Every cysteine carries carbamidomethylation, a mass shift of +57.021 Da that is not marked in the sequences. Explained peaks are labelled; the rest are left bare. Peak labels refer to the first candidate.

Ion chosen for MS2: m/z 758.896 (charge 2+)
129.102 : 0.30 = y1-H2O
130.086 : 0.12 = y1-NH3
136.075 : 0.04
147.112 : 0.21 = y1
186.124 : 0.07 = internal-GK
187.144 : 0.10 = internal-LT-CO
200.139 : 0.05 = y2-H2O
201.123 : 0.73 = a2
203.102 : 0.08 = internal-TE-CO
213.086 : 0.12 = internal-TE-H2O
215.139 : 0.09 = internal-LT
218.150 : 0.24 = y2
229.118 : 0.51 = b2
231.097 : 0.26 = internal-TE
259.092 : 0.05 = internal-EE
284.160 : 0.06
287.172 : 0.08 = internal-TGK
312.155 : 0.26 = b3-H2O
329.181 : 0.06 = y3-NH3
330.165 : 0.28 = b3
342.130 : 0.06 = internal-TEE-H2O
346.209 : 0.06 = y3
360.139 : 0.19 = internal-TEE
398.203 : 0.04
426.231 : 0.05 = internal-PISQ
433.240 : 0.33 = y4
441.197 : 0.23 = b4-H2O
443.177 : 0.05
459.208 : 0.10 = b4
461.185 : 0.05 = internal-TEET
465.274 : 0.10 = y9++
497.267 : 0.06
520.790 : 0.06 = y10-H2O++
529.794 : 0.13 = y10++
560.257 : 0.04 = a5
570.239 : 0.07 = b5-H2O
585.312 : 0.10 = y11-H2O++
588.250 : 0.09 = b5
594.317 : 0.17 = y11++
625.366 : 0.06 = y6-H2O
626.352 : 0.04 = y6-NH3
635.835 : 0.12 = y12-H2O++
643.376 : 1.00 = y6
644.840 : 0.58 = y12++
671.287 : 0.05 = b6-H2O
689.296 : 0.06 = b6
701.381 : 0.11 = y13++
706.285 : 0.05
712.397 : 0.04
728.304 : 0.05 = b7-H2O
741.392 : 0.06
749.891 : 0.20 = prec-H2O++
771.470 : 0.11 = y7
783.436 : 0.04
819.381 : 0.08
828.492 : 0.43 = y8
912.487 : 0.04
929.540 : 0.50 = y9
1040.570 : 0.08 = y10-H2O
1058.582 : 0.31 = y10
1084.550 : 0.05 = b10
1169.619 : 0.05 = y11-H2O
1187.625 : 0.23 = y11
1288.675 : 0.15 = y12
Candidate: DLTEETGKPISQAK (near certain, 99%)
Chemical formula: C64H109N17O25
Explained intensity: 94%
Protein match: Aldehyde dehydrogenase (DDB_G0276305, Q551V0)
Protein positions: 131-144
Taxon: Dictyostelium discoideum
Measured neutral mass: 1515.777 Da

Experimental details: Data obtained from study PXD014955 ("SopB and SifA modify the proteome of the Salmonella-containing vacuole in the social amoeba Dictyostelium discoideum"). The study's record names Dictyostelium discoideum and Salmonella enterica subsp. enterica serovar Typhimurium str. 14028S. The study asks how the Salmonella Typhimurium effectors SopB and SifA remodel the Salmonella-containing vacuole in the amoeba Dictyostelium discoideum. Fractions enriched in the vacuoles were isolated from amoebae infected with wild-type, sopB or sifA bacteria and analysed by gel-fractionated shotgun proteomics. Sample details: fraction: gel slice 4. Proteolysis was carried out with trypsin. Which instrument and fragmentation? Q Exactive and HCD.